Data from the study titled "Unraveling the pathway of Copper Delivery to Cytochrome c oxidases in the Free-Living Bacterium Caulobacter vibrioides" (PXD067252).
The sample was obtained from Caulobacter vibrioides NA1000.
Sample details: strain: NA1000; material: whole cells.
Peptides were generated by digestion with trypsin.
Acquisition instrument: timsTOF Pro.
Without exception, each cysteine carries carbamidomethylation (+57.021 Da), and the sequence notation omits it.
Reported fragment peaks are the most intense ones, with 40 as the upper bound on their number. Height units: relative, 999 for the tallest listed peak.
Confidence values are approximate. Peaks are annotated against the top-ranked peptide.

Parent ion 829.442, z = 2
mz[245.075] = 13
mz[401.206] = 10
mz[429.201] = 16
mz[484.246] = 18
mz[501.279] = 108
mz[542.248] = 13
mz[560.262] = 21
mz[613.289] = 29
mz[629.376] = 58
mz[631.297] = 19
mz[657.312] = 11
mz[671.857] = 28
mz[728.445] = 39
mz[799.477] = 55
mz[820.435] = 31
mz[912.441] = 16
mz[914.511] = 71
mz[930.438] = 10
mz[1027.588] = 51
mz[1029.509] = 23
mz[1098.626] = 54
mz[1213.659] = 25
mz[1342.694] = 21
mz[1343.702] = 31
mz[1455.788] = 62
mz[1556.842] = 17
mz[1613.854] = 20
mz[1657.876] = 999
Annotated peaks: internal IEDA 429.201 | y_4-NH3 484.246 | y_4 501.279 | b_5-H2O 542.248 | b_5 560.262 | b_6-H2O 613.289 | y_5 629.376 | b_6 631.297 | y_12^2+ 671.857 | y_6 728.445 | y_7 799.477 | p-H2O^2+ 820.435 | b_9-H2O 912.441 | y_8 914.511 | b_9 930.438 | y_9 1027.588 | b_10 1029.509 | y_10 1098.626 | y_11 1213.659 | y_12 1342.694 | y_12 M+1 1343.702 | y_13 1455.788 | y_14 1556.842 | p 1657.876
Ranked matches: {"TTIEDALDAVKPTQR": "confident"}
Share of listed intensity explained: 97% | Source protein: UPF0102 protein CCNA_00142 (CCNA_00142, B8GXN3) | Residues: 66-80 | Species: Caulobacter vibrioides | Residues whose order the peaks leave open: P12-R15